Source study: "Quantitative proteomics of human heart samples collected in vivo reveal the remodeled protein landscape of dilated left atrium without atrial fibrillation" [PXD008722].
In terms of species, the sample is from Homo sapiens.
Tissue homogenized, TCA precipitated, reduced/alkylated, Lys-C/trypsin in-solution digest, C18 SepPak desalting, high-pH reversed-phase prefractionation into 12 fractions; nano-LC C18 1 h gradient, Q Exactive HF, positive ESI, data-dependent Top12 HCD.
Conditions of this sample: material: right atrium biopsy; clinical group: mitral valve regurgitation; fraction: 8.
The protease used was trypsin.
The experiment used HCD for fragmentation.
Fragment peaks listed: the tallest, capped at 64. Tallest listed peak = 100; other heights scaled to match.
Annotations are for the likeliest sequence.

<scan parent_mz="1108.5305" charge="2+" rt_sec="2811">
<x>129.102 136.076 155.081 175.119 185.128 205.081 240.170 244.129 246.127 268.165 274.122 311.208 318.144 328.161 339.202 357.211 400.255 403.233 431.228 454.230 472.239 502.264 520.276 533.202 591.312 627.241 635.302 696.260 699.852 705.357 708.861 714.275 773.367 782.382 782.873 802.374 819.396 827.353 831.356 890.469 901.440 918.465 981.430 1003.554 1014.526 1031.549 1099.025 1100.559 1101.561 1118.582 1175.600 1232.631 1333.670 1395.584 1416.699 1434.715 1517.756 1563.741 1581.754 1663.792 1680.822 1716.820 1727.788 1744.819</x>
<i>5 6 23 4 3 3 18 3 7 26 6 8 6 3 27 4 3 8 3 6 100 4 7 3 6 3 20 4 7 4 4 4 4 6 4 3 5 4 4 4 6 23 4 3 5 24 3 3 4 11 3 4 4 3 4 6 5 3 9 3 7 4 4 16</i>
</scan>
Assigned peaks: 205.081 is y2 +AD, 472.239 is y5 +PGI, 635.302 is y6 +Y, 244.129 is b2 +KD, 357.211 is b3 +L, 520.276 is b4 +Y, 591.312 is b5 +A, 705.357 is b6 +N, 819.396 is b7 +N, 918.465 is b8 +V, 1031.549 is b9 +L, 1118.582 is b10 +S, 1175.600 is b11 +G, 1232.631 is b12 +G, 1333.670 is b13 +T, 1434.715 is b14 +T, 1581.754 is b15 +M(+15.99), 1744.819 is b16 +Y, 454.230 is y5-H2O, 339.202 is b3-H2O, 502.264 is b4-H2O, 802.374 is b7-NH3, 901.440 is b8-NH3, 1014.526 is b9-NH3, 1101.561 is b10-NH3, 1416.699 is b14-H2O, 708.861 is b14-H2O^2+, 1517.756 is b15-CH4SO, 1563.741 is b15-H2O, 782.382 is b15-H2O^2+, 782.873 is b15-NH3^2+, 1680.822 is b16-CH4SO, 1727.788 is b16-NH3, 890.469 is a8, 1003.554 is a9, 1716.820 is a16, 155.081 is internal-PG, 185.128 is internal-IA, 268.165 is internal-PGI, 318.144 is internal-YPG, 328.161 is internal-NNV, 431.228 is internal-YPGI, 136.076 is Y immonium
Proposed sequence: KDLYANNVLSGGTTM(+15.99)YPGIAD [high]
Mods: oxidation on M15 | Theoretical neutral mass: 2215.0467 Da | Precursor neutral mass: 2215.046 Da | Termini: one end was not made by the enzyme | Residues whose order the peaks leave open: K1-D2, P17-I19, A20-D21